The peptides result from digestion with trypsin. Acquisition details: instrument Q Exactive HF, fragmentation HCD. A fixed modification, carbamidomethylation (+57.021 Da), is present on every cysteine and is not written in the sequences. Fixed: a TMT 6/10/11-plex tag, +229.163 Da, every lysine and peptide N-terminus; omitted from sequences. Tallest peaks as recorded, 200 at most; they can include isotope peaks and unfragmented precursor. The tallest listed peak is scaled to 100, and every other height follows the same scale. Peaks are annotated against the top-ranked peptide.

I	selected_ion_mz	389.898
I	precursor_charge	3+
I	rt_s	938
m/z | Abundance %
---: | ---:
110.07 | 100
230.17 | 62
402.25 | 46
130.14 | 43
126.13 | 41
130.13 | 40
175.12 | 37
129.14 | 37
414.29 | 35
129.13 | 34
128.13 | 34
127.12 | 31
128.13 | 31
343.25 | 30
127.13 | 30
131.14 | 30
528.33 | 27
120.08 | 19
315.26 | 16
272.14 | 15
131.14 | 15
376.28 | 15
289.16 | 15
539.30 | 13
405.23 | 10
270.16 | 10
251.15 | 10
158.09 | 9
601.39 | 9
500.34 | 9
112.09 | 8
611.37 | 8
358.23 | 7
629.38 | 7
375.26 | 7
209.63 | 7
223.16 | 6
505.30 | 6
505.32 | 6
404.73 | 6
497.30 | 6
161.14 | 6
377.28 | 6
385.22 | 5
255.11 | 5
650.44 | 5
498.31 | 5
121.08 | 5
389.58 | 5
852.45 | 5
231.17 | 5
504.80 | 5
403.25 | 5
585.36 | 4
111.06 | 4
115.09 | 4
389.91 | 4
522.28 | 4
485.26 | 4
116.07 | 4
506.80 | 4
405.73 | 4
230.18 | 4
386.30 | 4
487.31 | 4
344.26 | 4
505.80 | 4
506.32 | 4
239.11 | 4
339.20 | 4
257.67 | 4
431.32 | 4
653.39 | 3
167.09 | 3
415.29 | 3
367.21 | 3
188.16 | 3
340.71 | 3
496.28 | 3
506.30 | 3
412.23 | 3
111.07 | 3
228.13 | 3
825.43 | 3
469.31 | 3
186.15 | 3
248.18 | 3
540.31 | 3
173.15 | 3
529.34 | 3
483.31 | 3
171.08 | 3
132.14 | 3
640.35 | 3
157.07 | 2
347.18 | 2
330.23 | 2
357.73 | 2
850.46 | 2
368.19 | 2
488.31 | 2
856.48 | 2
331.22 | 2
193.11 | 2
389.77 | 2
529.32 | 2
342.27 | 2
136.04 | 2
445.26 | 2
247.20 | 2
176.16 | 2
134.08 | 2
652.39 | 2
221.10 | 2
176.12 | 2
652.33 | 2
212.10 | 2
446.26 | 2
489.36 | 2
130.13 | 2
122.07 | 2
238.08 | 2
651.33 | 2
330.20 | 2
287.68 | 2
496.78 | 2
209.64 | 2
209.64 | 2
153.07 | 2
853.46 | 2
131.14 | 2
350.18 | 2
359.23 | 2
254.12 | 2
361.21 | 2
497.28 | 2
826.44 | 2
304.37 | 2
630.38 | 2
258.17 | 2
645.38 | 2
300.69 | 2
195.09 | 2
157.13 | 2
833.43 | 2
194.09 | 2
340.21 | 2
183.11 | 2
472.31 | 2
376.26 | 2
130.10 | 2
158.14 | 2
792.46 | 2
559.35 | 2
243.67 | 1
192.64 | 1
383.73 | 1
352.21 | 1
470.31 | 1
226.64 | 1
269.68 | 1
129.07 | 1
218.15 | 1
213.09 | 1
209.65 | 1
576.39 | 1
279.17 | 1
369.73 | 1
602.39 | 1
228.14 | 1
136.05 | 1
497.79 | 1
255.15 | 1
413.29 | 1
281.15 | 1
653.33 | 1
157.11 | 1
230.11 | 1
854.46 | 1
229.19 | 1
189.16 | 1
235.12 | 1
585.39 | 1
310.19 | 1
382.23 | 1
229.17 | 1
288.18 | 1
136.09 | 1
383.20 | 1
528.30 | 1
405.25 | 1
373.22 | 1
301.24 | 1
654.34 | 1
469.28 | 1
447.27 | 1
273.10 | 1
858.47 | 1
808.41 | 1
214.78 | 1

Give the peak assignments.
175.12 is y1, 289.16 is y2, 402.25 is y3, 539.30 is y4, 270.16 is y4²⁺, 640.35 is y5, 825.43 is y7, 343.25 is b1, 414.29 is b2, 528.33 is b3, 629.38 is b4, 383.73 is b5²⁺, 157.11 is y1-H2O, 158.09 is y1-NH3, 272.14 is y2-NH3, 385.22 is y3-NH3, 522.28 is y4-NH3, 808.41 is y7-NH3, 611.37 is b4-H2O, 315.26 is a1, 386.30 is a2, 500.34 is a3, 601.39 is a4, 221.10 is int TH-H2O, 223.16 is int HL-CO, 228.13 is int LN, 239.11 is int TH, 251.15 is int HL, 110.07 is immonium H, 112.09 is immonium R-NH3, 230.17 is whole tag, 126.13 is reporter, 127.12 is reporter, 127.13 is reporter, 128.13 is reporter, 128.13 is reporter, 129.13 is reporter, 129.14 is reporter, 130.13 is reporter, 130.13 is reporter, 130.14 is reporter, 131.14 is reporter, 131.14 is reporter, 131.14 is reporter, 111.07 is immonium H+i, 132.14 is reporter+i, 176.12 is y1+i, 231.17 is whole tag+i, 344.26 is b1+i, 403.25 is y3+i, 415.29 is b2+i, 529.34 is b3+i, 540.31 is y4+i, 602.39 is a4+i, 630.38 is b4+i, 826.44 is y7+i

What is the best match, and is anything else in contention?
IANTHLNR, 99%

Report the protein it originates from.
Kinesin-like protein KIF23 (KIF23, Q02241), residues 289 to 296.

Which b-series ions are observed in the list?
b1, b2, b3, b4 and b5.

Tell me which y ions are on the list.
y1, y2, y3, y4, y5 and y7.